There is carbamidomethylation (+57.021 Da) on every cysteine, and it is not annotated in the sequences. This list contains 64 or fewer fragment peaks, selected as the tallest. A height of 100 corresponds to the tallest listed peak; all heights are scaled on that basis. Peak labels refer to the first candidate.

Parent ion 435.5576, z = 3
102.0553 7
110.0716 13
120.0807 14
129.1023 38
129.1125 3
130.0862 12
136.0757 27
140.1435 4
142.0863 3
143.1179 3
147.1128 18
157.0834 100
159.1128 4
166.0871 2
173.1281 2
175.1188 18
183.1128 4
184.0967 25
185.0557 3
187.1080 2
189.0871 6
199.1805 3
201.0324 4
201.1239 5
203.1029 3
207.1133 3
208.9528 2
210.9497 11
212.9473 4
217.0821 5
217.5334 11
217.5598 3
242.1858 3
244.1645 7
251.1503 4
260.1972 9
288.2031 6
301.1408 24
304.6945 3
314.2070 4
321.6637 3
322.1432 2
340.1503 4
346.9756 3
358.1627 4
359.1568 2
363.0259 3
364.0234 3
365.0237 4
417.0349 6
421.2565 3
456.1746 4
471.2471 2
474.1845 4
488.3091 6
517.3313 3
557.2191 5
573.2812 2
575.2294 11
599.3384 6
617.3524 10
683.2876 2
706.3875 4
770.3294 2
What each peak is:
* 102.0553 = imm(E)
* 129.1023 = y1-H2O
* 130.0862 = y1-NH3
* 147.1128 = y1
* 242.1858 = y2-H2O
* 260.1972 = y2
* 359.1568 = b3
* 456.1746 = b4-H2O
* 474.1845 = b4
* 488.3091 = y3
* 557.2191 = b5-H2O
* 575.2294 = b5
* 599.3384 = y4-H2O
* 617.3524 = y4
Match: DDKDTIEK[+100.0160]LK (confident)
Mods: succinylation on K8
Chemical formula: C55H93N13O23
Precursor error: +0.2 ppm
Bonds covered: 7 of 9
Stretches of unproven order: D1-K3

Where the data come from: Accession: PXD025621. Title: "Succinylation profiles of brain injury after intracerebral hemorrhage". The sample is from Mus musculus. Sample details: strain: C57BL/6; material: brain tissue; treatment: sham (saline injection); time: 3 days after surgery; extract: succinyllysine-enriched peptides. For digestion, trypsin was used. Setup: Q Exactive HF, HCD.